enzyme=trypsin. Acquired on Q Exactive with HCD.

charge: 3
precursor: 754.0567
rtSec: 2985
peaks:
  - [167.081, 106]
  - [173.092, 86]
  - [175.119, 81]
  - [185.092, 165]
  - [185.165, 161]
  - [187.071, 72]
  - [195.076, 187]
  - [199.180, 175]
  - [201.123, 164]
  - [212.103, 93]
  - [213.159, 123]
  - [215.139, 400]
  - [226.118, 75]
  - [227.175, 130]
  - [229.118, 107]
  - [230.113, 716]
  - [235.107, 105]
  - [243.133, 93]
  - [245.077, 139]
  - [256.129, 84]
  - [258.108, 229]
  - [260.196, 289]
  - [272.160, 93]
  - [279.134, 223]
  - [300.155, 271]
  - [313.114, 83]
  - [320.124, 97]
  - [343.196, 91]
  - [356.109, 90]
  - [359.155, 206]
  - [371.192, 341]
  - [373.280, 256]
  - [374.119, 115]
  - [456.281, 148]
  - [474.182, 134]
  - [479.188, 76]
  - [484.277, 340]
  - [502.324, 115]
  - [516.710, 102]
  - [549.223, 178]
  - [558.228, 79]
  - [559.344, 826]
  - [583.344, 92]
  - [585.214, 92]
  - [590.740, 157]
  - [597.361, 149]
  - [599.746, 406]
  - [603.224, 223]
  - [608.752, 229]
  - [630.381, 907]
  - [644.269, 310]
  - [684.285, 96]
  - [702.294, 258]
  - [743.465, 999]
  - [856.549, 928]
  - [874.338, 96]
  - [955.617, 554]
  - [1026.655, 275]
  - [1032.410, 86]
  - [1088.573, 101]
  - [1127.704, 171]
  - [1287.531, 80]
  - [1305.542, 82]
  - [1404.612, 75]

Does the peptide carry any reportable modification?
No, none.

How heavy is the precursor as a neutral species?
The calculation (m/z − 1.00728) × 3 returns 2259.148 Da.

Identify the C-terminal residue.
Lysine, written K.

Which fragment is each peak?
* 260.196 = y2
* 373.280 = y3
* 502.324 = y4
* 559.344 = y5
* 630.381 = y6
* 743.465 = y7
* 856.549 = y8
* 955.617 = y9
* 1026.655 = y10
* 1127.704 = y11
* 230.113 = b2
* 359.155 = b3
* 474.182 = b4
* 603.224 = b5
* 702.294 = b6
* 874.338 = b8
* 1032.410 = b10
* 1305.542 = b13
* 1404.612 = b14
* 212.103 = b2-H2O
* 585.214 = b5-H2O
* 684.285 = b6-H2O
* 1287.531 = b13-H2O
* 173.092 = int. TA
* 185.165 = int. VI-CO
* 187.071 = int. GE
* 199.180 = int. II-CO
* 201.123 = int. EV-CO
* 213.159 = int. VI
* 215.139 = int. EL-CO
* 227.175 = int. II
* 229.118 = int. EV
* 243.133 = int. EL
* 245.077 = int. ED
* 258.108 = int. QE
* 272.160 = int. TAV
* 300.155 = int. GEL
* 356.109 = int. EDE-H2O
* 371.192 = int. IAGE
* 374.119 = int. EDE

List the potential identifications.
1. TQEDEVGDGTTTAVIIAGELLK, 0.99

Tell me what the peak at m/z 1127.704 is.
m/z 1127.704 is identified as y11, representing the last 11 residues (TAVIIAGELLK), charge 1+.